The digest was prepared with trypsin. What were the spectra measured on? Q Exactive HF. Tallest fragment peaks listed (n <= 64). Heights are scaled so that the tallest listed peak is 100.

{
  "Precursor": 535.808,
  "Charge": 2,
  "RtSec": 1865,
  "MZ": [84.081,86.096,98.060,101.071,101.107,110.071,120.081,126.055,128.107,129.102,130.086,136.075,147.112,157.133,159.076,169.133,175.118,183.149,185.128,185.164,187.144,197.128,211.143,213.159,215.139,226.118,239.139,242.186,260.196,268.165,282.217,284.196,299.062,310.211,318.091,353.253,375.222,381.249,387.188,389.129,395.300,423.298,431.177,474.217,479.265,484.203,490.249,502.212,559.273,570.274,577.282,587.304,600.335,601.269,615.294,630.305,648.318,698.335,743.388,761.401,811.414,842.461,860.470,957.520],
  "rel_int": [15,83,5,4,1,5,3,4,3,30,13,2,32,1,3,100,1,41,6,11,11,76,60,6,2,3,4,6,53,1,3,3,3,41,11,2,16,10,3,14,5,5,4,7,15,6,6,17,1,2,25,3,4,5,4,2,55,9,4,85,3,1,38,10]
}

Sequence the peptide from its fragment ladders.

Taking the precursor at m/z 535.808 with its charge of 2+, we get a neutral mass of 1069.601 Da.

y series, reading in from the C-terminus, initial value water plus a proton (19.018):
y1 147.112: +128.094 = K
y2 260.196: +113.084 = L/I
y3 375.222: +115.026 = D
y4 490.249: +115.027 = D
y5 577.282: +87.033 = S
y6 648.318: +71.036 = A
y7 761.401: +113.083 = L/I
y8 860.470: +99.069 = V
y9 957.520: +97.050 = P
Step from the final y ion to the whole peptide (MH+): 113.09 = L/I

Here is the b series, read from the N-terminus and starting from a proton (1.007):
b2 211.143: +210.136 = a gap that could be L/I + P
b3 310.211: +99.068 = V
b4 423.298: +113.087 = L/I
b 811.414: +388.116 = a gap of unknown composition
From the final b ion to the full peptide (MH+, water subtracted): 241.18 = a gap that could be K + L/I

LPVIASDDLK matches; calculated mass 1069.602 Da. These steps cannot tell L from I.

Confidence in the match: 0.99
What each peak is: y1 at 147.112, y2 at 260.196, y3 at 375.222, y4 at 490.249, y5 at 577.282, y6 at 648.318, y7 at 761.401, y8 at 860.470, y9 at 957.520, y9++ at 479.265, b2 at 211.143, b3 at 310.211, b4 at 423.298, b8 at 811.414, y1-H2O at 129.102, y1-NH3 at 130.086, y2-H2O at 242.186, y5-H2O at 559.273, y6-H2O at 630.305, y7-H2O at 743.388, y8-H2O at 842.461, a2 at 183.149, a3 at 282.217, a4 at 395.300, int(IA-CO) at 157.133, int(AS) at 159.076, int(PV-CO) at 169.133, int(IA) at 185.128, int(VI-CO) at 185.164, int(PV) at 197.128, int(VI) at 213.159, int(VIA) at 284.196, int(SDD) at 318.091, int(PVIA) at 381.249, int(IASD) at 387.188, int(ASDD) at 389.129, int(SDDL) at 431.177, Imm-K-NH3 at 84.081, Imm-L/I at 86.096, Imm-K at 101.107